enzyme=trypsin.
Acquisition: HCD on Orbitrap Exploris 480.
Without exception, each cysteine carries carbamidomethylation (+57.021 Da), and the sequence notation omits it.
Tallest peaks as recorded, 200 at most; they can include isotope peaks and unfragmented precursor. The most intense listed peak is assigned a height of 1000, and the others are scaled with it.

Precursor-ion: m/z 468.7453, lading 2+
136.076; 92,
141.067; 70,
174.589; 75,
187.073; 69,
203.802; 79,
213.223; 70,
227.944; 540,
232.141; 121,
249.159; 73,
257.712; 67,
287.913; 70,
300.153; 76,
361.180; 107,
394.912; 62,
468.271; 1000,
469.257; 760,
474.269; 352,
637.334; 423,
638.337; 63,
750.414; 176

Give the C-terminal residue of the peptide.
R, arginine.

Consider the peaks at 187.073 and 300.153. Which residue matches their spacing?
Observed 113.080, residue mass 113.084, matched to leucine or isoleucine (L/I).

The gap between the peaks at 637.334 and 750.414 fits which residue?
Spacing 113.080 -> leucine or isoleucine (L/I), residue mass 113.084.

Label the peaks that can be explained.
232.141,y2 +GR
361.180,y3 +E
474.269,y4 +L
637.334,y5 +Y
750.414,y6 +L
187.073,b2 +AD
300.153,b3 +L
136.076,imm Y
638.337,y5 isotope

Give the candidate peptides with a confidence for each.
ADLYLEGR
Confidence: 99%

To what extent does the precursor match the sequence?
Computed m/z 468.7429, giving +5.1 ppm error.

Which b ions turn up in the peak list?
b2 and b3.

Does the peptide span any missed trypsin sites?
Missed cleavages: none.

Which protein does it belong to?
Isoleucine--tRNA ligase, mitochondrial (Iars2, A0AAX6RWD2, Heterocephalus glaber), residues 623 to 630.